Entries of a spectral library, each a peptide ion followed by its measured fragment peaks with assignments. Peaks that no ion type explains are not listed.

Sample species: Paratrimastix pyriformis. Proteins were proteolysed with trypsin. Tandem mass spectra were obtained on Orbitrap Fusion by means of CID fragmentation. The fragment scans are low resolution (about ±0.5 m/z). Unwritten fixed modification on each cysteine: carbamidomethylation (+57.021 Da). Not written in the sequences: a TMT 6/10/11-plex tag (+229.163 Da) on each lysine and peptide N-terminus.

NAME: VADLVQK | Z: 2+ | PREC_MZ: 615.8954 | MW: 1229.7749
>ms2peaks
1. [301.3, 0.09] = a1
2. [329.3, 0.17] = b1
3. [372.2, 0.02] = a2
4. [376.3, 0.17] = y1
5. [400.3, 0.13] = b2
6. [486.2, 0.02] = y2-18
7. [504.3, 0.24] = y2
8. [515.3, 1.00] = b3
9. [516.3, 0.04] = b3 M+1
10. [600.5, 0.03] = a4
11. [603.4, 0.20] = y3
12. [607.0, 0.19] = precursor-18(2+)
13. [628.3, 0.10] = b4
14. [716.4, 0.83] = y4
15. [727.4, 0.25] = b5
16. [831.6, 0.17] = y5
17. [855.5, 0.12] = b6
18. [902.7, 0.42] = y6
END
Certainty: 99%

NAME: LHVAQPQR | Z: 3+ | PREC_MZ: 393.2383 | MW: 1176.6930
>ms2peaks
1. [175.1, 0.11] = y1
2. [200.8, 0.09] = y3(2+)
3. [240.7, 0.26] = b2(2+)
4. [264.7, 0.03] = y4(2+)
5. [290.3, 0.77] = b3(2+)
6. [325.8, 0.75] = b4(2+)
7. [343.3, 0.06] = b1
8. [349.8, 0.10] = y6(2+)
9. [382.2, 0.06] = y3-18
10. [387.6, 0.30] = precursor-18(3+)
11. [400.3, 0.74] = y3
12. [401.3, 0.08] = y3 M+1
13. [452.3, 0.03] = a2
14. [480.3, 1.00] = b2
15. [481.2, 0.14] = b2 M+1
16. [511.3, 0.09] = y4-17
17. [512.3, 0.02] = y4-17 M+1
18. [528.3, 0.52] = y4
19. [529.3, 0.05] = y4 M+1
20. [579.4, 0.13] = b3
21. [580.5, 0.02] = b3 M+1
22. [582.3, 0.03] = y5-17
23. [599.3, 0.56] = y5
24. [600.4, 0.07] = y5 M+1
25. [650.4, 0.18] = b4
26. [651.4, 0.03] = b4 M+1
27. [698.4, 0.05] = y6
28. [778.5, 0.05] = b5
END
Certainty: 99%

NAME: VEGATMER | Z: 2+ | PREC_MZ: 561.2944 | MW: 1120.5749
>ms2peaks
1. [175.2, 0.29] = y1
2. [287.2, 0.08] = y2-17
3. [301.3, 0.17] = a1
4. [304.2, 0.03] = y2
5. [329.3, 0.24] = b1
6. [418.2, 0.08] = y3-17
7. [430.3, 0.07] = a2
8. [435.1, 0.04] = y3
9. [458.3, 0.45] = b2
10. [515.3, 0.13] = b3
11. [519.3, 0.03] = y4-17
12. [536.2, 0.05] = y4
13. [552.3, 0.53] = precursor-18(2+)
14. [586.3, 0.24] = b4
15. [607.3, 0.04] = y5
16. [664.3, 0.56] = y6
17. [687.5, 0.49] = b5
18. [793.4, 0.56] = y7
19. [800.4, 0.12] = b6-18
20. [818.4, 0.39] = b6
21. [819.5, 0.03] = b6 M+1
22. [929.5, 0.04] = b7-18
23. [947.5, 1.00] = b7
END
Certainty: 99%

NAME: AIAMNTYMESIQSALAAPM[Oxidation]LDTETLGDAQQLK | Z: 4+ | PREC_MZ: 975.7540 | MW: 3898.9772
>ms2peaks
1. [376.2, 0.20] = y1
2. [377.4, 0.06] = y1 M+1
3. [489.4, 0.14] = y2
4. [617.4, 0.15] = y3
5. [727.9, 0.10] = b11(2+)
6. [745.6, 0.06] = y4
7. [831.5, 0.05] = b6
8. [835.8, 0.29] = b13(2+)
9. [927.4, 0.22] = b15(2+)
10. [931.6, 0.05] = y6
11. [953.2, 1.00] = y15(2+)
12. [988.5, 0.25] = y7 or y16(2+)
13. [989.5, 0.52] = b17-18(2+)
14. [994.6, 0.10] = b7
15. [1024.0, 0.14] = y17(2+)
16. [1080.9, 0.45] = y18(2+)
17. [1101.5, 0.06] = y8
18. [1116.4, 0.10] = y19(2+)
19. [1254.8, 0.06] = b9
20. [1255.7, 0.05] = b9 M+1
21. [1454.9, 0.09] = b11
22. [1455.8, 0.09] = b11 M+1
23. [1529.8, 0.07] = y12-18
END
Certainty: 99%

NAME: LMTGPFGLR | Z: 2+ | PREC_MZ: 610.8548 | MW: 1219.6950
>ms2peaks
1. [175.2, 0.08] = y1
2. [315.3, 0.26] = a1
3. [328.2, 0.16] = y3-17
4. [343.3, 0.55] = b1
5. [446.2, 0.09] = a2
6. [474.2, 0.38] = b2
7. [475.0, 0.06] = b2 M+1
8. [557.2, 0.09] = b3-18
9. [575.3, 0.25] = b3
10. [601.9, 0.59] = precursor-18(2+)
11. [632.3, 0.46] = b4
12. [646.3, 0.29] = y6
13. [747.4, 0.57] = y7
14. [876.6, 0.49] = b6
15. [878.5, 1.00] = y8
16. [933.5, 0.60] = b7
17. [1018.5, 0.10] = a8
18. [1046.6, 0.44] = b8
END
Certainty: 99%

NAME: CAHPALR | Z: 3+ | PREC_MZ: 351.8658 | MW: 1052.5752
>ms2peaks
1. [110.1, 0.11] = Imm-H
2. [175.2, 0.05] = y1
3. [228.8, 1.00] = y4(2+)
4. [288.2, 0.10] = y2
5. [299.8, 0.67] = b3(2+)
6. [359.3, 0.19] = y3
7. [360.2, 0.02] = y3 M+1
8. [383.8, 0.06] = b5(2+)
9. [390.2, 0.03] = b1
10. [456.3, 1.00] = y4
11. [457.4, 0.14] = y4 M+1
12. [461.2, 0.19] = b2
13. [462.1, 0.04] = b2 M+1
14. [570.3, 0.04] = a3
15. [598.3, 0.35] = b3
16. [599.3, 0.04] = b3 M+1
END
Certainty: 99%